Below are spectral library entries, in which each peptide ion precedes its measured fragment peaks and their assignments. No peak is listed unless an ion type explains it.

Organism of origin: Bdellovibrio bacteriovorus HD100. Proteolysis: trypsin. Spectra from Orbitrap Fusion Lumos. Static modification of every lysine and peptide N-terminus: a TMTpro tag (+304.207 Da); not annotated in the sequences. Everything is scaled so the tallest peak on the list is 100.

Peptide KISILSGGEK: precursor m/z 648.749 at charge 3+
m/z: 305.214 i: 51 annotation: intact tag
m/z: 369.262 i: 36 annotation: b1 2+
m/z: 425.804 i: 28 annotation: b2 2+
m/z: 451.320 i: 84 annotation: y1
m/z: 469.320 i: 100 annotation: b3 2+
m/z: 516.855 i: 15 annotation: b4-H2O 2+
m/z: 525.861 i: 74 annotation: b4 2+
m/z: 582.403 i: 84 annotation: b5 2+
m/z: 625.917 i: 18 annotation: b6 2+
m/z: 637.384 i: 22 annotation: y3
m/z: 694.406 i: 69 annotation: y4
m/z: 737.516 i: 18 annotation: b1
m/z: 747.459 i: 22 annotation: b9 2+
m/z: 781.436 i: 96 annotation: y5
m/z: 937.635 i: 9 annotation: b3
m/z: 1050.717 i: 13 annotation: b4
m/z: 1094.631 i: 32 annotation: y8
m/z: 1163.807 i: 15 annotation: b5
m/z: 1207.720 i: 25 annotation: y9
Match probability: 99%

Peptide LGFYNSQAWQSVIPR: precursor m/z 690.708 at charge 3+
m/z: 136.075 i: 41 annotation: imm Y
m/z: 159.091 i: 34 annotation: imm W
m/z: 255.145 i: 14 annotation: y2-NH3
m/z: 272.171 i: 45 annotation: y2
m/z: 278.114 i: 14 annotation: int(YN)
m/z: 305.213 i: 24 annotation: intact tag
m/z: 315.145 i: 8 annotation: int(WQ)
m/z: 385.256 i: 25 annotation: y3
m/z: 390.303 i: 9 annotation: a1
m/z: 418.297 i: 41 annotation: b1
m/z: 475.318 i: 28 annotation: b2
m/z: 571.354 i: 62 annotation: y5
m/z: 594.392 i: 24 annotation: a3
m/z: 622.387 i: 100 annotation: b3
m/z: 682.388 i: 15 annotation: y6-NH3
m/z: 699.412 i: 45 annotation: y6
m/z: 757.455 i: 14 annotation: a4
m/z: 785.448 i: 60 annotation: b4
m/z: 885.492 i: 56 annotation: y7
m/z: 899.491 i: 32 annotation: b5
m/z: 956.526 i: 52 annotation: y8
m/z: 968.510 i: 8 annotation: b6-H2O
m/z: 986.529 i: 15 annotation: b6
m/z: 1084.586 i: 14 annotation: y9
m/z: 1114.578 i: 9 annotation: b7
m/z: 1171.618 i: 10 annotation: y10
m/z: 1185.622 i: 21 annotation: b8
Match probability: 99%

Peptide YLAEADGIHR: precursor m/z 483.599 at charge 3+
m/z: 110.071 i: 49 annotation: imm H
m/z: 136.075 i: 21 annotation: imm Y
m/z: 175.119 i: 20 annotation: y1
m/z: 201.087 i: 7 annotation: int(AE)
m/z: 241.645 i: 5 annotation: y4 2+
m/z: 295.151 i: 9 annotation: y2-NH3
m/z: 305.214 i: 39 annotation: intact tag
m/z: 312.177 i: 24 annotation: y2
m/z: 440.283 i: 21 annotation: a1
m/z: 468.277 i: 100 annotation: b1
m/z: 553.365 i: 6 annotation: a2
m/z: 580.282 i: 5 annotation: y5-NH3
m/z: 581.361 i: 96 annotation: b2
m/z: 597.310 i: 35 annotation: y5
m/z: 652.399 i: 56 annotation: b3
m/z: 668.347 i: 42 annotation: y6
m/z: 779.377 i: 7 annotation: y7-H2O
m/z: 781.440 i: 20 annotation: b4
m/z: 797.388 i: 20 annotation: y7
m/z: 850.417 i: 2 annotation: y8-H2O
m/z: 868.426 i: 11 annotation: y8
Match probability: 99%